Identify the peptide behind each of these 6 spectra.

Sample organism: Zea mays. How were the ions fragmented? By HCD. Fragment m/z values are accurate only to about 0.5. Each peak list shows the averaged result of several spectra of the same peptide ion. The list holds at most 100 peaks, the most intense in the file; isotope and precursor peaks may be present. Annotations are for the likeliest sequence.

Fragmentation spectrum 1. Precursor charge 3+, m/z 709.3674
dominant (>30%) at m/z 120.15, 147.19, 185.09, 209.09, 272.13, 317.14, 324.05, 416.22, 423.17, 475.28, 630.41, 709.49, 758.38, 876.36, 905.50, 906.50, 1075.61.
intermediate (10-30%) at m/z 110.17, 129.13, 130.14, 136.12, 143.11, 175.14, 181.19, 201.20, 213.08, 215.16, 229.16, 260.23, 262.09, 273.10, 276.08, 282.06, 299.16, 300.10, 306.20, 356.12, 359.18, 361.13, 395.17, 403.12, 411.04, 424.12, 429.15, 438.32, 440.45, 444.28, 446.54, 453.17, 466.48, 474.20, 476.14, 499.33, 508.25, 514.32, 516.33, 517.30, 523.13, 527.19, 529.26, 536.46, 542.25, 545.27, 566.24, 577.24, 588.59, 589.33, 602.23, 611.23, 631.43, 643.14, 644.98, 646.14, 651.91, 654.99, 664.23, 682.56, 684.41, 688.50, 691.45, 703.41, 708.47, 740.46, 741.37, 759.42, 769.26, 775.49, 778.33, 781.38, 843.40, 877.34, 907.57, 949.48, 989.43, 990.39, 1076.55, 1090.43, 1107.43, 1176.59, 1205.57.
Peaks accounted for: 120.15 (immonium F), 147.19 (y1), 209.09 (b2), 260.23 (y2), 299.16 (y3-H2O), 317.14 (y3), 324.05 (b3), 395.17 (a4), 416.22 (y4), 423.17 (b4), 424.12 (b4 isotope), 529.26 (y5), 577.24 (b6), 589.33 (y11 2+), 611.23 (b13 2+), 630.41 (y6), 631.43 (y6 isotope), 664.23 (b7), 703.41 (precursor-H2O 3+), 740.46 (y7-H2O or b15-NH3 2+), 741.37 (y7-NH3), 758.38 (y7), 759.42 (y7 isotope), 775.49 (y15 2+), 778.33 (b8), 876.36 (b9-NH3), 877.34 (b9-NH3 isotope), 905.50 (y8), 906.50 (y8 isotope), 1075.61 (y10), 1076.55 (y10 isotope), 1090.43 (b12-H2O), 1176.59 (y11)
Putative peptide: HADVPGSNN[Deamidated]GTGLFQTIVGLK
Probability: 90%
Alternatives: HADVPGSNNGTGLFQ[Deamidated]TIVGLK, probability 5%

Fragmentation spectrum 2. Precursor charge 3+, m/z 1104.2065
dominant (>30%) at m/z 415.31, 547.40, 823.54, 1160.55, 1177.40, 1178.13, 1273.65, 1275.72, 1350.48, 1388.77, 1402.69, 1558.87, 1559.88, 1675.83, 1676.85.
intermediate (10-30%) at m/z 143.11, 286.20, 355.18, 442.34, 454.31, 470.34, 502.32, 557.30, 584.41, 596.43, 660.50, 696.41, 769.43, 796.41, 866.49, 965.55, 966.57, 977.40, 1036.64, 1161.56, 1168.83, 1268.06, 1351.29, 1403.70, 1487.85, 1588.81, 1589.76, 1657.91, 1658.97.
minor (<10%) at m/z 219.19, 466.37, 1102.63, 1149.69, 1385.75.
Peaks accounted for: 143.11 (a2), 442.34 (y4-H2O), 547.40 (y5), 584.41 (a6), 660.50 (y6), 823.54 (y7), 977.40 (y18 2+), 1177.40 (y22 2+), 1178.13 (b23-H2O 2+), 1275.72 (y11), 1350.48 (y25 2+), 1388.77 (y12), 1487.85 (y13), 1558.87 (y14), 1559.88 (y14 isotope), 1657.91 (y15), 1658.97 (y15 isotope)
Putative peptide: GLVDNLFQAPMGDGTHVAVLSSYDYISQGQK
Probability: 90%

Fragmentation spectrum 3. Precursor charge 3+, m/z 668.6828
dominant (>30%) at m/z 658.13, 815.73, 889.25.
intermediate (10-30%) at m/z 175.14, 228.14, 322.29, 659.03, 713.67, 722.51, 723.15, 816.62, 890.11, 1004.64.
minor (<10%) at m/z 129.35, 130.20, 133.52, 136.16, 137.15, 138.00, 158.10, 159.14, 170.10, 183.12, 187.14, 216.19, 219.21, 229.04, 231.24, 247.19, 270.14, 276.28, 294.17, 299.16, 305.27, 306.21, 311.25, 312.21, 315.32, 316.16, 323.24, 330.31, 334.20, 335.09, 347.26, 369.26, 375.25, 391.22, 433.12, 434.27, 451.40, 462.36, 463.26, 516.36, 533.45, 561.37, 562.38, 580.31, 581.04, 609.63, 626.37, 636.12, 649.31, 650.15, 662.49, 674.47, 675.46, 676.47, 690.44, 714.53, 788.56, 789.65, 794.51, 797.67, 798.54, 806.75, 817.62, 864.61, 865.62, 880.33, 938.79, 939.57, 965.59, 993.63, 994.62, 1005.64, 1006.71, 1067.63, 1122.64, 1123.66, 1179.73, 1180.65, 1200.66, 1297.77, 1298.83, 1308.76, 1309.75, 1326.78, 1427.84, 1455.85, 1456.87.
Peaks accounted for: 129.35 (b2), 159.14 (immonium W), 175.14 (y1), 228.14 (b3), 322.29 (y2), 375.25 (b4), 451.40 (y3), 609.63 (y10 2+), 658.13 (y11 2+), 722.51 (y12 2+), 794.51 (y6), 815.73 (y13 2+), 889.25 (y14 2+), 938.79 (y15 2+), 1004.64 (y8), 1005.64 (y8 isotope), 1297.77 (y11-NH3), 1298.83 (y11-NH3 isotope)
Putative peptide: GAVFWEPGRPLTLEEFR
Probability: 99%

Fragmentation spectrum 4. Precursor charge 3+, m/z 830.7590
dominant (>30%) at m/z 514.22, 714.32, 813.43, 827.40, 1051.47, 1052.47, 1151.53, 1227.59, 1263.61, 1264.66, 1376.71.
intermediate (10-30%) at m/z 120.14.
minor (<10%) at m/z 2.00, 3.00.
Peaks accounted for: 514.22 (y4), 714.32 (y6), 813.43 (y7), 1051.47 (b10), 1052.47 (b10 isotope), 1227.59 (y10), 1263.61 (b12), 1264.66 (b12 isotope), 1376.71 (b13)
Putative peptide: IIATHTDSPDVLIWDVEAQPNR
Probability: 90%

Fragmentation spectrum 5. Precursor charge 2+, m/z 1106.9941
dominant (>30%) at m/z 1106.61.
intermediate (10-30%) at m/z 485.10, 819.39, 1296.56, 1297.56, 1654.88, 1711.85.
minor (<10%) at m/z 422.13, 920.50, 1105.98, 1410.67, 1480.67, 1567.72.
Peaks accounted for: 485.10 (b6-NH3), 819.39 (y7), 920.50 (y8), 1296.56 (y11), 1297.56 (y11 isotope), 1480.67 (y13), 1567.72 (y14), 1654.88 (y15), 1711.85 (y16)
Putative peptide: GSDGNAGSSALC[Carbamidomethyl]DTTC[Carbamidomethyl]LQALSK
Probability: 90%

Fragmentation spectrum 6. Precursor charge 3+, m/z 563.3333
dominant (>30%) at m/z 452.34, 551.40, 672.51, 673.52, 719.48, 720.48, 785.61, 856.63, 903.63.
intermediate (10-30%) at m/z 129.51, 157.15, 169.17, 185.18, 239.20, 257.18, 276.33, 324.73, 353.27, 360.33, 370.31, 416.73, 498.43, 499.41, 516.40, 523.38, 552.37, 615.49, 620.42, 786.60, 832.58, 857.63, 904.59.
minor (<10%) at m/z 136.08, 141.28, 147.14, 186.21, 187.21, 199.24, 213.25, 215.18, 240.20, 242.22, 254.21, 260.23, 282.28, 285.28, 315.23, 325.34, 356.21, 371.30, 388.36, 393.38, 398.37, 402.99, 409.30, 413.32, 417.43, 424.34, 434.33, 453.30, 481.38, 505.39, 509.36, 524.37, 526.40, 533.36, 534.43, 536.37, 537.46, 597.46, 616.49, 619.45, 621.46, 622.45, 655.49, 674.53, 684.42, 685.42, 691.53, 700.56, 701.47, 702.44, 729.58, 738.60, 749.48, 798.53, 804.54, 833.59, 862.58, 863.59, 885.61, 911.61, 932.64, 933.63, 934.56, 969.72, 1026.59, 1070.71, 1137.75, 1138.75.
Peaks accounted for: 147.14 (y1), 239.20 (b2), 260.23 (y2), 276.33 (b5 2+), 324.73 (b6 2+), 353.27 (b3), 360.33 (b7 2+), 370.31 (y3-H2O), 388.36 (y3), 393.38 (y7 2+), 416.73 (b8 2+), 424.34 (a4), 434.33 (b4-H2O), 452.34 (b4 or b9 2+), 498.43 (y4-H2O), 499.41 (y4-NH3), 516.40 (y4), 523.38 (a5), 533.36 (b5-H2O), 537.46 (b11 2+), 551.40 (b5), 552.37 (b5 isotope), 597.46 (y5-H2O), 615.49 (y5), 616.49 (y5 isotope), 620.42 (a6), 655.49 (y6-NH3), 672.51 (y6), 673.52 (y6 isotope), 701.47 (b7-H2O), 719.48 (b7), 720.48 (b7 isotope), 785.61 (y7), 786.60 (y7 isotope), 832.58 (b8), 833.59 (b8 isotope), 856.63 (y8), 857.63 (y8 isotope), 885.61 (b9-H2O), 903.63 (b9), 904.59 (b9 isotope), 969.72 (y9), 1137.75 (y11), 1138.75 (y11 isotope)
Putative peptide: HTNVVPAIALGVQQLK
Probability: 99%